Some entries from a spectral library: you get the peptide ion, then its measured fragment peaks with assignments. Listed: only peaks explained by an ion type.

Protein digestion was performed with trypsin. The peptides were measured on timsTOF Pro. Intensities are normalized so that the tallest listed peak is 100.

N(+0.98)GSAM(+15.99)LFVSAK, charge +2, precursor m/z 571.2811
(242.08 16) <b3-H2O>; (267.16 7) <y5-H2O^2>; (305.18 29) <y3>; (313.11 14) <b4-H2O>; (331.12 12) <b4>; (404.25 22) <y4>; (414.16 7) <b5-CH4SO>; (460.15 12) <b5-H2O>;
(478.16 13) <b5>; (485.26 23) <y9^2>; (504.76 6) <y10-H2O^2>; (533.31 5) <y5-H2O>; (539.28 64) <prec-CH4SO^2>; (551.32 72) <y5>; (562.28 37) <prec-H2O^2>; (591.24 9) <b6>;
(664.40 100) <y6>; (720.31 19) <b7-H2O>; (738.31 7) <b7>; (747.44 16) <y7-CH4SO>; (793.43 6) <y7-H2O>; (811.43 57) <y7>; (818.48 12) <y8-CH4SO>; (837.38 16) <b8>;
(882.48 25) <y8>; (905.52 5) <y9-CH4SO>; (969.51 23) <y9>; (1026.53 5) <y10>
Conf.: 99%

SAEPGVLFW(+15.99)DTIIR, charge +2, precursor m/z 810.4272
(288.21 2) <y2>; (328.22 1) <internal-TII>; (367.23 2) <internal-PGVL>; (383.19 1) <internal-EPGV>; (424.19 2) <b5-H2O>; (442.19 4) <b5>; (513.27 2) <a6>; (514.30 2) <internal-PGVLF>;
(541.26 10) <b6>; (617.36 2) <y5>; (626.35 1) <a7>; (654.34 7) <b7>; (666.87 100) <y11^2>; (722.89 1) <y12-NH3^2>; (731.39 4) <y12^2>; (731.89 7) <y12^2+i>;
(801.41 5) <b8>; (819.43 10) <y6>; (966.50 8) <y7>; (1079.59 11) <y8>
Conf.: 90%